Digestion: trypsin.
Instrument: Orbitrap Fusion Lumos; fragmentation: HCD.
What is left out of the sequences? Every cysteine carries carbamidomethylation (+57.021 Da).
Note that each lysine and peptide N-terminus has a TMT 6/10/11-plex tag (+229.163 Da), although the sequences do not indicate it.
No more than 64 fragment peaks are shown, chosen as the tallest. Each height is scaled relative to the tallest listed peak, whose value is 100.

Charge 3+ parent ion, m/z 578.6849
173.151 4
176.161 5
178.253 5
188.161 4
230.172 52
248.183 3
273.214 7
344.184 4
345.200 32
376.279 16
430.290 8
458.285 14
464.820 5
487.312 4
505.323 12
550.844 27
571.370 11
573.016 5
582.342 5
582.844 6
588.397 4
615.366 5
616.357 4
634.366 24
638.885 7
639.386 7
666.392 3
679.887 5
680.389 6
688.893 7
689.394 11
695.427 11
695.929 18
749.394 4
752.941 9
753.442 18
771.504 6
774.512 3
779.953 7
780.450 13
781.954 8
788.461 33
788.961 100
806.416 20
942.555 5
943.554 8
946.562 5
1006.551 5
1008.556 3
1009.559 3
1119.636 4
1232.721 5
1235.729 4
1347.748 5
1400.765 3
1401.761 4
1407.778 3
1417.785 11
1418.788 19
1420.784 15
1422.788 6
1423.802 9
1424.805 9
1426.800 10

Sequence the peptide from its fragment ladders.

A neutral mass of 1733.033 Da follows from the precursor at m/z 578.6849 with charge 3+.

y ladder from the C-terminus, baseline water + proton = 19.018:
y1 376.279: +357.261 = K(+229.16)
y2 505.323: +129.044 = E
y3 634.366: +129.043 = E
y4 749.394: +115.028 = D
y5 806.416: +57.022 = G
The last y ion falls 927.62 short of MH+, which corresponds to a gap, not read here

b series, N-terminal end first, starting from the mass of a proton (1.007):
b1 345.200: +344.193 = D with the terminal +229.16
b2 458.285: +113.085 = L/I
b3 571.370: +113.085 = L/I

Between the cleavages of b 571.370 and y 806.416, by the precursor mass: 357.26 = K(+229.16)

We match the spectrum to DILKGDEEK, calculated mass 1733.018 Da. The ladders do not distinguish L from I.

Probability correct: 0.99
What each peak is: 376.279 y1, 505.323 y2, 634.366 y3, 749.394 y4, 806.416 y5, 582.342 y6++, 638.885 y7++, 695.427 y8++, 345.200 b1, 458.285 b2, 571.370 b3, 464.820 b4++, 550.844 b6++, 615.366 b7++, 679.887 b8++, 487.312 y2-H2O, 616.357 y3-H2O, 430.290 a2, 230.172 whole tag, 582.844 y6++ isotope, 639.386 y7++ isotope, 680.389 b8++ isotope, 695.929 y8++ isotope